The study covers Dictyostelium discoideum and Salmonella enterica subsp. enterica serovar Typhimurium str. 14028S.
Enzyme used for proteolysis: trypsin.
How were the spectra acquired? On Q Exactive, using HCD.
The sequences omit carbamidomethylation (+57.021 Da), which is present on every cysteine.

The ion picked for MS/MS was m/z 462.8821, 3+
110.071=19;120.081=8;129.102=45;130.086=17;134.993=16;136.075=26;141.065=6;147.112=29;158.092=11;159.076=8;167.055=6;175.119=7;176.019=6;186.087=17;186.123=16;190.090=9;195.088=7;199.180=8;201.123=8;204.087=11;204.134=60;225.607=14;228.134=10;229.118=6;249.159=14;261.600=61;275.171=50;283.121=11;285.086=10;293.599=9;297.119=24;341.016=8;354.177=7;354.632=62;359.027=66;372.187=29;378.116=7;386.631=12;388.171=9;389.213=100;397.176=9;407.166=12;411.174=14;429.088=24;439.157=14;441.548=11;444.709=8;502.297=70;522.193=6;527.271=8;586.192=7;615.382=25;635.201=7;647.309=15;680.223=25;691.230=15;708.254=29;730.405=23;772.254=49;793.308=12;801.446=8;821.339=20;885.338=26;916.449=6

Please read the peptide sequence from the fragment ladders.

The neutral mass of the precursor (m/z 462.8821, 3+) is 1385.624 Da.

Reading from the C-terminal end, the y series starts at water plus a proton (19.018):
y1 147.112: +128.094 = K
y2 204.134: +57.022 = G
y3 275.171: +71.037 = A
y4 389.213: +114.042 = N
y5 502.297: +113.084 = L/I
y6 615.382: +113.085 = L/I
y7 730.405: +115.023 = D
y8 801.446: +71.041 = A
Remainder from the last y ion to MH+: 585.19 = a stretch of undetermined residues

b-ion ladder, read starting at the N-terminus, from a single proton (1.007):
b? 586.192: +585.185 = a stretch of undetermined residues
b? 772.254: +186.062 = a gap (could be W, or A + D, or E + G, in either order)
b? 885.338: +113.084 = L/I

These steps get as far as <gap 585.185>ADLLNAGK, leaving the gaps open. Mass does not tell L from I, so L stands for either.

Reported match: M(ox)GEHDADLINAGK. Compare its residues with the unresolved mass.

Gap 585.185 -> M(ox)GEHD (585.185)
Total: 1385.625 Da calculated, 1385.624 Da from the precursor.

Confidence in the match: secure
Explained peaks:
110.071	immonium H
129.102	y1-H2O
130.086	y1-NH3
141.065	b2-CH4SO
147.112	y1
158.092	NA-CO internal
186.087	NA internal
186.123	y2-H2O
201.123	DL-CO internal
204.134	y2
228.134	IN internal
229.118	DL internal
275.171	y3
293.599	b5++
372.187	y4-NH3
386.631	b7++
389.213	y4
407.166	b4-CH4SO
439.157	GEHD internal
441.548	precursor-CH4SO+++
502.297	y5
522.193	b5-CH4SO
527.271	y10++
586.192	b5
615.382	y6
708.254	b7-CH4SO
730.405	y7
772.254	b7
801.446	y8
821.339	b8-CH4SO
885.338	b8